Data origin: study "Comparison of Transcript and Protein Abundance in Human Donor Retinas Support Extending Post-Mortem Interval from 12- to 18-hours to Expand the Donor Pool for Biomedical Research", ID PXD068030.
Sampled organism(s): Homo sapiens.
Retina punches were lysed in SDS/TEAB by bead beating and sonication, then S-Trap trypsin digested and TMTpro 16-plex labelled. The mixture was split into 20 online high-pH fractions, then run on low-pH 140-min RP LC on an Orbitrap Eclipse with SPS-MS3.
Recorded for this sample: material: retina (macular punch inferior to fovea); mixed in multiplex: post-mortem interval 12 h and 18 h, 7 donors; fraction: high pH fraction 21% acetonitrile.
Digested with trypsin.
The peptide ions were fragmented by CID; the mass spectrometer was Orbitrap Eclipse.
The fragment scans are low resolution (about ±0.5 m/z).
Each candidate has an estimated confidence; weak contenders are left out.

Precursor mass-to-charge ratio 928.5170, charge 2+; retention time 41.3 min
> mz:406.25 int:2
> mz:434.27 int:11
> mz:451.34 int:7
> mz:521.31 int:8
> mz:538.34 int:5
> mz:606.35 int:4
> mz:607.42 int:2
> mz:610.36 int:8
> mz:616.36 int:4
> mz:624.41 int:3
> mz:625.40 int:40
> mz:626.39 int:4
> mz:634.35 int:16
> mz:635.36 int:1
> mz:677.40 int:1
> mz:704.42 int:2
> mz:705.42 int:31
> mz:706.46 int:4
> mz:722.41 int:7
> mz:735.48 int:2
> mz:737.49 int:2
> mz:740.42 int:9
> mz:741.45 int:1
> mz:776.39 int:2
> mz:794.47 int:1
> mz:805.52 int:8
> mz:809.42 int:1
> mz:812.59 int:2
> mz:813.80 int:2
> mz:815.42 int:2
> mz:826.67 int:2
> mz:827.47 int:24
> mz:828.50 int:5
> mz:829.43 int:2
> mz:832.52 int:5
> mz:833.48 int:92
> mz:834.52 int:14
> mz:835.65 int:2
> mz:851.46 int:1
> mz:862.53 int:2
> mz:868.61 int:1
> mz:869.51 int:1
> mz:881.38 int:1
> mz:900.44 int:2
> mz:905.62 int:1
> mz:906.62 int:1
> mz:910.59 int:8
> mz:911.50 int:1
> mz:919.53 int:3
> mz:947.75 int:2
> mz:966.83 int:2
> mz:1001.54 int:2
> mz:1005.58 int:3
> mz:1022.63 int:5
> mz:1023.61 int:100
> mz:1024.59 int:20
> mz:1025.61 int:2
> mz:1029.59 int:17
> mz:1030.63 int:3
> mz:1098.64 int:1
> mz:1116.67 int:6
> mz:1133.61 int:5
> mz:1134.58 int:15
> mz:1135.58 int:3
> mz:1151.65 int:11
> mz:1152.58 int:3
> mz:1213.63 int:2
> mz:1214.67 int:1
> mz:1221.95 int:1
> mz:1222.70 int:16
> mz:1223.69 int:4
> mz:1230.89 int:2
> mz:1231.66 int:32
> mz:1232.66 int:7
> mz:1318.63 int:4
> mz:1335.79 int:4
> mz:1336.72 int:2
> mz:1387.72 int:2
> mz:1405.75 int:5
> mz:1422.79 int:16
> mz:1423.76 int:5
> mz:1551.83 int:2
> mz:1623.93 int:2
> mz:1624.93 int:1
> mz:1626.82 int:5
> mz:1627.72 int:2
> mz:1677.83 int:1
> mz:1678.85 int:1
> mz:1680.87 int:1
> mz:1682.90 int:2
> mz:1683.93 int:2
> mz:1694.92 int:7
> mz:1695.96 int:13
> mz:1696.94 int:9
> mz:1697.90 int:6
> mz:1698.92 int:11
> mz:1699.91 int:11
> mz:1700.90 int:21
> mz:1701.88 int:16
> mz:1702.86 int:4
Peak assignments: 451.34 y1 +K[TMTpro]; 538.34 y2 +S; 625.40 y3 +S; 740.42 y4 +D; 827.47 y5 +S; 1023.61 y7 +PV; 1151.65 y8 +Q; 1222.70 y9 +A; 1335.79 y10 +L; 1422.79 y11 +S; 434.27 b1 +[TMTpro]-E; 521.31 b2 +S; 634.35 b3 +L; 705.42 b4 +A; 833.48 b5 +Q; 1029.59 b7 +PV; 1116.67 b8 +S; 1231.66 b9 +D; 1318.63 b10 +S; 722.41 y4-H2O; 1005.58 y7-H2O; 1133.61 y8-H2O; 1134.58 y8-NH3; 616.36 b3-H2O; 815.42 b5-H2O; 1387.72 b11-H2O; 606.35 a3; 805.52 a5; 919.53 parent-H2O++; 626.39 y3 iso1; 635.36 b3 iso1; 706.46 b4 iso1; 741.45 y4 iso1; 828.50 y5 iso1; 834.52 b5 iso1; 1024.59 y7 iso1; 1030.63 b7 iso1; 1135.58 y8-NH3 iso1; 1152.58 y8 iso1; 1223.69 y9 iso1; 1232.66 b9 iso1; 1336.72 y10 iso1; 1423.76 y11 iso1
Rank 1: [TMTpro]-ESLAQPVSDSSK[TMTpro]
Confidence: 99%
Modified residues: a TMTpro tag on the N-terminus and a TMTpro tag on K12
Matched intensity: 74%
Bonds covered: 10 of 11
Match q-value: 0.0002
Protein: Microtubule-associated protein 6 (MAP6, Q96JE9)
Position in protein: 439-450
Protein's organism: Homo sapiens
Order not fixed by the main ion series: P6-V7